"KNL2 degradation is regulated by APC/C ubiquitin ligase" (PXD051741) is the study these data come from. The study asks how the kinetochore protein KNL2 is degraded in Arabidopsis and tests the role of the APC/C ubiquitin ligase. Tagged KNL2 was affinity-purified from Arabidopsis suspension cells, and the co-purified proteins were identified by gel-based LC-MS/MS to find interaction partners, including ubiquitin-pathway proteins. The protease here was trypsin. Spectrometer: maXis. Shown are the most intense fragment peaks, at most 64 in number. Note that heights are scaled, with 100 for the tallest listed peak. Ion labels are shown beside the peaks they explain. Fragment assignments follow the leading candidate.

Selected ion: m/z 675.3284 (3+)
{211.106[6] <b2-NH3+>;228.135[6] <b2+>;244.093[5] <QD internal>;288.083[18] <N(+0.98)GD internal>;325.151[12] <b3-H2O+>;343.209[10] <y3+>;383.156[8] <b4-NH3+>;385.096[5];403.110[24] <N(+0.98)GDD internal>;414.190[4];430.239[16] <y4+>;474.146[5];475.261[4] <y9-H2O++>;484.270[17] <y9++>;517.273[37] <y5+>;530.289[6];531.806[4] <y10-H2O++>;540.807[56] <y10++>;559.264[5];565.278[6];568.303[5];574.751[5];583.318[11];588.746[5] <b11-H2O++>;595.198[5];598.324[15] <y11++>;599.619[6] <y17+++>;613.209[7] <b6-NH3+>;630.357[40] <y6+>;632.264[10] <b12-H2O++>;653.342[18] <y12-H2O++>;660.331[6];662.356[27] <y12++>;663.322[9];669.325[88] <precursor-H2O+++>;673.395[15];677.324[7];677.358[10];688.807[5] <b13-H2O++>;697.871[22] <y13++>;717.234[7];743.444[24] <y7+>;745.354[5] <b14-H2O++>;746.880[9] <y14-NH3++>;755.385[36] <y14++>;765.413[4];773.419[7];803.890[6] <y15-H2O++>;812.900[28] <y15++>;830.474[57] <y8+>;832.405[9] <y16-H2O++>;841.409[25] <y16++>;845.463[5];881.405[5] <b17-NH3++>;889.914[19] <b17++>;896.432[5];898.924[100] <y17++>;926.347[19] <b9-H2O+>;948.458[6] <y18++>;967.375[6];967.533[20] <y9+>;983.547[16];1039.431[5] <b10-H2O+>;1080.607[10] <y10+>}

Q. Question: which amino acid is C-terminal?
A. Arginine (R)

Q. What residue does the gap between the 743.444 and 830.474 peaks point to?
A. A gap of 87.030 fits serine (S), residue mass 87.032.

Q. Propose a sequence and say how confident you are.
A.
- QVN(+0.98)GDDAQDLHSLLSSPAR	99%